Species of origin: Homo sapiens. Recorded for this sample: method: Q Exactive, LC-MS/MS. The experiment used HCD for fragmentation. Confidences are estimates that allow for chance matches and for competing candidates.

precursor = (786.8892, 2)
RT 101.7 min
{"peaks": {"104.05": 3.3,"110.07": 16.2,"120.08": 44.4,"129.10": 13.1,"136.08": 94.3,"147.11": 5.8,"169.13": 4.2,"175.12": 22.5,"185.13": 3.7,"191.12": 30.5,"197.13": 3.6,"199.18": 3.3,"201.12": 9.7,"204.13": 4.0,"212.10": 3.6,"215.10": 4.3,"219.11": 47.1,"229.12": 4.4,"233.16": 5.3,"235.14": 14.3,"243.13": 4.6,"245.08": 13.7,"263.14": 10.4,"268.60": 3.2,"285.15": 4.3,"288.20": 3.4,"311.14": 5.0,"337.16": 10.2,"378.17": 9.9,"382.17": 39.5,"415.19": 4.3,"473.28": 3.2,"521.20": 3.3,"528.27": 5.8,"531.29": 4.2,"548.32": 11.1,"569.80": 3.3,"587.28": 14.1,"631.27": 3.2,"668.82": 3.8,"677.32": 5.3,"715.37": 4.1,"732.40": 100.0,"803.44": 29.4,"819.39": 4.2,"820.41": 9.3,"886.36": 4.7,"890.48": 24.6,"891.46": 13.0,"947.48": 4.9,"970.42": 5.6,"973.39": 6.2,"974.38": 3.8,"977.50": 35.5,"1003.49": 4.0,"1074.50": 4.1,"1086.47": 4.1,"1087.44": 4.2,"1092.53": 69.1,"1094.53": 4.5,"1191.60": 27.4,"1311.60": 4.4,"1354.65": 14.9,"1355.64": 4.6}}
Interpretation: AFYVDSSAPSPYLR
Probability correct: 0.99
Could also be: none close
PTMs: none; Calculated mass: 1571.7620 Da; Explained intensity: 73%; Cleavages seen: 10 of 13; Observed mass: 1571.764 Da; Order not shown by the fragments: A1-F2, P9-S10, P11-Y12
Explained peaks: y1 at 175.12 | y2 at 288.20 | y4 at 548.32 | y6 at 732.40 | y7 at 803.44 | y8 at 890.48 | y9 at 977.50 | y10 at 1092.53 | y11 at 1191.60 | y12 at 1354.65 | b2 at 219.11 | b3 at 382.17 | y4-NH3 at 531.29 | y6-NH3 at 715.37 | a2 at 191.12 | int VD at 215.10 | int YV-CO at 235.14 | int YV at 263.14 | int FY at 311.14 | int YVD at 378.17 | Imm-F at 120.08 | Imm-Y at 136.08